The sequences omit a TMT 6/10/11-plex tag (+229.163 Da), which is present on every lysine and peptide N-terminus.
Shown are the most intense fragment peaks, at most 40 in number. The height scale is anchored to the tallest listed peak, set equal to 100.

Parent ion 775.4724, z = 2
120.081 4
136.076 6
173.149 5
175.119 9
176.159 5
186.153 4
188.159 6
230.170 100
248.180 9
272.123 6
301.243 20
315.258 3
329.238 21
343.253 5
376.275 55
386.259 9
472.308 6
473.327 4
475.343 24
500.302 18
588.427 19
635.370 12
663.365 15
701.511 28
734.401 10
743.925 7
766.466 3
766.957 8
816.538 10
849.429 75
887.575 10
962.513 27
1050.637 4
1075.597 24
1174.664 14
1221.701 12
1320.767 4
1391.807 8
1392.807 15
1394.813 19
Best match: VGNYADILVK [high]
Modifications: only the fixed ones | Calculated mass: 1548.9281 Da | Matched intensity: 82% | Backbone bonds with an ion: 9 of 9 | Protein: Adenosine deaminase-like protein (Ada, Q9VHH7) | Position in protein: 328-337 | Taxon: Drosophila melanogaster
Explained peaks: 136.08 = Imm-Y, 230.17 = whole tag, 301.24 = a1, 329.24 = b1, 376.28 = y1, 386.26 = b2, 472.31 = a3, 475.34 = y2, 500.30 = b3, 588.43 = y3, 635.37 = a4, 663.37 = b4, 701.51 = y4, 734.40 = b5, 766.47 = p-H2O^2+, 766.96 = p-NH3^2+, 816.54 = y5, 849.43 = b6, 887.58 = y6, 962.51 = b7, 1050.64 = y7, 1075.60 = b8, 1174.66 = b9, 1221.70 = y9

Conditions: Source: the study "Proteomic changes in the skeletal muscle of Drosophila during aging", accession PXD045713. The biological source of the sample is Drosophila melanogaster. Experimental condition: run type: fraction series; strain: w1118; material: thorax (skeletal muscle), male; mixed conditions: age 1 week and 8 weeks; fraction: 1. Enzymatic digestion was performed using trypsin. These are HCD spectra acquired on Orbitrap Fusion.